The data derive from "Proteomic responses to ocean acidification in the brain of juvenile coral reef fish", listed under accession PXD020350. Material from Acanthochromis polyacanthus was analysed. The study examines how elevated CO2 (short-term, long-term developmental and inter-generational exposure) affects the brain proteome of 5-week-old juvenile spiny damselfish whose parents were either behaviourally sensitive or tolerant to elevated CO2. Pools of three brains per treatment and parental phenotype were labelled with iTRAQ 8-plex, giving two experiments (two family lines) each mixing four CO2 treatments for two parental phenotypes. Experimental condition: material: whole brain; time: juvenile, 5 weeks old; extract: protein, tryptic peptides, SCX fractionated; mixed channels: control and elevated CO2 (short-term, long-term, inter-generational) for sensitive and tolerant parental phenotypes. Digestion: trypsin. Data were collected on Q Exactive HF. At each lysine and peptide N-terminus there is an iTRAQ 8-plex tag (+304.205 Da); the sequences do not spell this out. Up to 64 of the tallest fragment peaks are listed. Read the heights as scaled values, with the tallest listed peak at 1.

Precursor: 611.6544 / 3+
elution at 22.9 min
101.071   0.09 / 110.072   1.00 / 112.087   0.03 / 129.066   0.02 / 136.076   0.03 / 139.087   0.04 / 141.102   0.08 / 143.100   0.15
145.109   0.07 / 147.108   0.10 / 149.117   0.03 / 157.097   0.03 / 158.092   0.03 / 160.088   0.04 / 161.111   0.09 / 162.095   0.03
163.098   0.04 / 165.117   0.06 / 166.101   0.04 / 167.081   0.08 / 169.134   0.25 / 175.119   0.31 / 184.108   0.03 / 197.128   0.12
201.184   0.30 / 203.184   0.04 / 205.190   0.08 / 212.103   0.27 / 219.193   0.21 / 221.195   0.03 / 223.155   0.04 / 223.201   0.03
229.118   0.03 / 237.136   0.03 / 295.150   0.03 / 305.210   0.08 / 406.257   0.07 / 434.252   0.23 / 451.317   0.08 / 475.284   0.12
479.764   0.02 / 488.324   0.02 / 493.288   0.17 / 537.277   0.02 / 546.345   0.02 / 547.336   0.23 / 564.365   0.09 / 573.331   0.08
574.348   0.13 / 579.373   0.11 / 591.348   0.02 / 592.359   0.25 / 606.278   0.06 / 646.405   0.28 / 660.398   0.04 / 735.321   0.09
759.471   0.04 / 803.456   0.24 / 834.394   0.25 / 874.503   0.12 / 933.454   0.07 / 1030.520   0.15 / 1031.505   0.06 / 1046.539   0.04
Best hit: TSVPNPVVEMYHR, probability 90%
Error: -7.8 ppm | Share of listed intensity explained: 55% | Bond coverage: 9 of 12 | Measured neutral mass: 1831.941 Da
Fragment annotation: 175.12 y1 +R | 606.28 y4 +MYH | 735.32 y5 +E | 834.39 y6 +V | 933.45 y7 +V | 1030.52 y8 +P | 406.26 b1 +T | 493.29 b2 +S | 592.36 b3 +V | 803.46 b5 +PN | 158.09 y1-17 | 295.15 y2-17 | 475.28 b2-18 | 574.35 b3-18 | 564.37 a3 | 169.13 internal-VP-28 | 184.11 internal-PN-28 | 197.13 internal-VP | 212.10 internal-PN | 229.12 internal-VE | 110.07 Imm-H | 112.09 Imm-R-17 | 136.08 Imm-Y | 305.21 intact tag